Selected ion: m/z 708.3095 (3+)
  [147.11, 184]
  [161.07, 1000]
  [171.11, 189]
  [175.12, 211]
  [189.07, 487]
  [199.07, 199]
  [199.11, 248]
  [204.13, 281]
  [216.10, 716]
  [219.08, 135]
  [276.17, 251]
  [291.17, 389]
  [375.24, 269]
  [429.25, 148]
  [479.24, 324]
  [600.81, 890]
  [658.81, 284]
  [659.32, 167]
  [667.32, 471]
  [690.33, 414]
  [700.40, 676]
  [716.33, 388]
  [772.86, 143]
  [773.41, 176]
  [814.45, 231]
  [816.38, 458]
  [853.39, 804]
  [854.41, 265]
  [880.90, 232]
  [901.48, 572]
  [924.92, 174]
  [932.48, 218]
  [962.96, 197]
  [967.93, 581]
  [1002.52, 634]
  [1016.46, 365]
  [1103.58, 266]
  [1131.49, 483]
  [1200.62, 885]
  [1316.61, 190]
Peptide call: GMSSESLDGKDYGESTSTSGK (prob. 0.99)
Mods: none
Molecular formula: C84H135N23O39S
Share of listed intensity explained: 47%
Precursor neutral mass: 2121.907 Da
Stretches of unproven order: G1-M2, G9-K10, G13-E14, S15-T16, S17-T18
Labelled peaks:
  [147.11, 184] "y1"
  [161.07, 1000] "a2"
  [171.11, 189] "?"
  [175.12, 211] "?"
  [189.07, 487] "b2"
  [199.07, 199] "?"
  [199.11, 248] "?"
  [204.13, 281] "y2"
  [216.10, 716] "?"
  [219.08, 135] "int. MS"
  [276.17, 251] "?"
  [291.17, 389] "y3"
  [375.24, 269] "?"
  [429.25, 148] "?"
  [479.24, 324] "y5"
  [600.81, 890] "?"
  [658.81, 284] "y13 2+"
  [659.32, 167] "?"
  [667.32, 471] "y7"
  [690.33, 414] "?"
  [700.40, 676] "?"
  [716.33, 388] "y14 2+"
  [772.86, 143] "y15 2+"
  [773.41, 176] "?"
  [814.45, 231] "?"
  [816.38, 458] "y16 2+"
  [853.39, 804] "y9"
  [854.41, 265] "?"
  [880.90, 232] "y17 2+"
  [901.48, 572] "?"
  [924.92, 174] "?"
  [932.48, 218] "?"
  [962.96, 197] "?"
  [967.93, 581] "y19 2+"
  [1002.52, 634] "?"
  [1016.46, 365] "y10"
  [1103.58, 266] "?"
  [1131.49, 483] "y11"
  [1200.62, 885] "?"
  [1316.61, 190] "y13"
Further peaks fit a co-eluting peptide: TNPTTSNPEVSIR (2+), giving 175.12 is y1 | 216.10 is b2 | 375.24 is y3 | 814.45 is y7 | 901.48 is y8 | 1002.52 is y9 | 1103.58 is y10 | 1200.62 is y11

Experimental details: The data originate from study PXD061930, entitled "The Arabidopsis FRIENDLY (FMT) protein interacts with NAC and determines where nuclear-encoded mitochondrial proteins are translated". Material from Arabidopsis thaliana was analysed. Peptides were generated by digestion with trypsin. Instrument used: Q Exactive Plus.